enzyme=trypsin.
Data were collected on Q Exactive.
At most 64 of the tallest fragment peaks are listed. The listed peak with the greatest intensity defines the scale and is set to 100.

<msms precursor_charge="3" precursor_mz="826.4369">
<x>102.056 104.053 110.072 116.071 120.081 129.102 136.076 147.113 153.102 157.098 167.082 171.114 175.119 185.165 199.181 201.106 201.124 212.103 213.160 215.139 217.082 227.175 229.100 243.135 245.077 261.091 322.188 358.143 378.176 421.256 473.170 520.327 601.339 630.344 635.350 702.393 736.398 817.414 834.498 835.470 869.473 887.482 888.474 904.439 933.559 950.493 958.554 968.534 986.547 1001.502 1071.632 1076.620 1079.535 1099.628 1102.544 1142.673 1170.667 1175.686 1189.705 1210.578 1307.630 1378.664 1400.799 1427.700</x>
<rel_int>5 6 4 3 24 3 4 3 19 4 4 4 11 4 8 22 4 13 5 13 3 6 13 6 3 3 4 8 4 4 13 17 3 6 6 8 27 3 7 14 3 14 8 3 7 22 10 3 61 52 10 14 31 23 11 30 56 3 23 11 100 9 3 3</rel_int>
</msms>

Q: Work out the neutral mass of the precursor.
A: Take the m/z, subtract 1.00728, multiply what remains by 3, and you get 2476.289 Da.

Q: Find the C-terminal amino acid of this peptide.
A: Arginine (R)

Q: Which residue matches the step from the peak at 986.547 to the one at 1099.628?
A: Gap 113.081: leucine or isoleucine (L/I), residue mass 113.084.

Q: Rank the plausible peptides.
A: {"ELPRPFFVLAPMEDVTDVVFR": "very strong"}

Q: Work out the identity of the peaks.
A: a1 102.056 | M immonium 104.053 | F immonium 120.081 | y1 175.119 | int. VL-CO 185.165 | int. PM-CO 201.106 | int. VT 201.124 | int. VL 213.160 | a2 215.139 | int. TD 217.082 | int. PM 229.100 | b2 243.135 | int. ED 245.077 | int. ME 261.091 | y2 322.188 | int. PME 358.143 | y3 421.256 | int. PMED 473.170 | y4 520.327 | y5 635.350 | y6 736.398 | y7 835.470 | b7-H2O 869.473 | b7 887.482 | y8 950.493 | a8 958.554 | b8-H2O 968.534 | b8 986.547 | a9 1071.632 | y9 1079.535 | b9 1099.628 | a10 1142.673 | b10 1170.667 | y10 1210.578 | y11 1307.630 | y12 1378.664

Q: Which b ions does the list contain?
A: b2, b7, b8, b9 and b10.